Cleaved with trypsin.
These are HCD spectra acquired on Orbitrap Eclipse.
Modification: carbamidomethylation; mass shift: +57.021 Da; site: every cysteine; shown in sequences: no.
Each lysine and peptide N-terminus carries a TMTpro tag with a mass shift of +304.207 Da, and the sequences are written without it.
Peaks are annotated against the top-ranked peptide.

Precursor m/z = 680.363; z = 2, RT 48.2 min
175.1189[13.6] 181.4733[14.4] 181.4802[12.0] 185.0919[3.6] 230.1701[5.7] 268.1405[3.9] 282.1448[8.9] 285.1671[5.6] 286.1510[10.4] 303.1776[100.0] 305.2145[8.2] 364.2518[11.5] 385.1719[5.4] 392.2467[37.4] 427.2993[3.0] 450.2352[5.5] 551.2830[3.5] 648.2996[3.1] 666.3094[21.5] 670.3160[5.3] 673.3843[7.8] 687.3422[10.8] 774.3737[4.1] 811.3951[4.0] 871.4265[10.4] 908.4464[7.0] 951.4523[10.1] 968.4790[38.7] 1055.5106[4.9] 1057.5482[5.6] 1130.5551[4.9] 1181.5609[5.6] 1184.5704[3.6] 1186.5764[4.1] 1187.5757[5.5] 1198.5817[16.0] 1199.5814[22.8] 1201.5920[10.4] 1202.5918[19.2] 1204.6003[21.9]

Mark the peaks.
{"y1": 175.1189, "y2": 303.1776, "y6": 687.3422, "y7": 774.3737, "y8": 871.4265, "y9": 968.4790, "b1": 392.2467, "b4": 673.3843, "b8": 1057.5482, "y2-H2O": 285.1671, "y2-NH3": 286.1510, "y6-NH3": 670.3160, "y9-NH3": 951.4523, "a1": 364.2518, "int PS": 185.0919, "int PPS": 282.1448, "int PATD": 385.1719, "int PPSPA": 450.2352, "int PPSPAT": 551.2830, "intact tag": 305.2145}

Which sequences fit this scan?
  SPPSPATDQR | 99%